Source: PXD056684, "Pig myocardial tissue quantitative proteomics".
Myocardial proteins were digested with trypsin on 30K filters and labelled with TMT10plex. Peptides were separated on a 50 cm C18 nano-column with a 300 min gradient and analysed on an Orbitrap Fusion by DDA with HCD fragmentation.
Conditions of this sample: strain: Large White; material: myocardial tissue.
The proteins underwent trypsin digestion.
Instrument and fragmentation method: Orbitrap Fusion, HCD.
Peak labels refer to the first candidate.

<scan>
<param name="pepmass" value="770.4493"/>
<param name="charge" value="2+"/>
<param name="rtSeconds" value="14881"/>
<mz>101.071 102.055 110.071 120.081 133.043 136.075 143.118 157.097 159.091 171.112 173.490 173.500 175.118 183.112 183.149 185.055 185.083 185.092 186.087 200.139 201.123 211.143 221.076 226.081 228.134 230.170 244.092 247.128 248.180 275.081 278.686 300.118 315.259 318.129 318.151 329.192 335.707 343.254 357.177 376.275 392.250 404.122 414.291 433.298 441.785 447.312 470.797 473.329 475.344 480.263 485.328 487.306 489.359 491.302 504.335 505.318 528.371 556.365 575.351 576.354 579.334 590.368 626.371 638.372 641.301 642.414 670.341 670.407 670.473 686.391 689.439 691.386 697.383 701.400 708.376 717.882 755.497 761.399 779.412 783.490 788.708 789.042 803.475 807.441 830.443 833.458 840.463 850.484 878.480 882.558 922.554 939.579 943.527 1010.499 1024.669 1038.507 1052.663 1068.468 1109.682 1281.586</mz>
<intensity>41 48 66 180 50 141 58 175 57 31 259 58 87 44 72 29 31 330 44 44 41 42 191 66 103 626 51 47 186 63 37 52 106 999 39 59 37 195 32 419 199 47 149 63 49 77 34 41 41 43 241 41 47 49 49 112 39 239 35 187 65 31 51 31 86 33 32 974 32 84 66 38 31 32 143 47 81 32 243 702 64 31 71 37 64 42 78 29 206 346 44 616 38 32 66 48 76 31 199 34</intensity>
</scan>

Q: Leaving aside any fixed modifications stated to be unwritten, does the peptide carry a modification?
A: Yes, the following: a TMT 6/10/11-plex tag on the N-terminus.

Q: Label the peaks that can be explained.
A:
y2 +SD	221.076
y3 +P	318.129
b1 +(+229.16)-I	343.254
b2 +A	414.291
b3 +A	485.328
b4 +A	556.365
b5 +N	670.407
b6 +L	783.490
b7 +V	882.558
b8 +G	939.579
b9 +I	1052.663
b10 +G	1109.682
y3-H2O	300.118
b8-NH3	922.554
a1	315.259
a4	528.371
a5	642.414
a6	755.497
a9	1024.669
int(GI-CO)	143.118
int(VG)	157.097
int(GI)	171.112
int(LP-CO)	183.149
int(PS)	185.092
int(AN)	186.087
int(NL-CO)	200.139
int(LP)	211.143
int(NL)	228.134
intact tag	230.170

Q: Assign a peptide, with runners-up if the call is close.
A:
#1 (+229.16)-IAAANLVGIGLPSD | 99%

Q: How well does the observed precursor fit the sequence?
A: Theoretical m/z = 770.4508, thus error = -2.0 ppm.

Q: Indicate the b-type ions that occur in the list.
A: b1, b2, b3, b4, b5, b6, b7, b8, b9 and b10.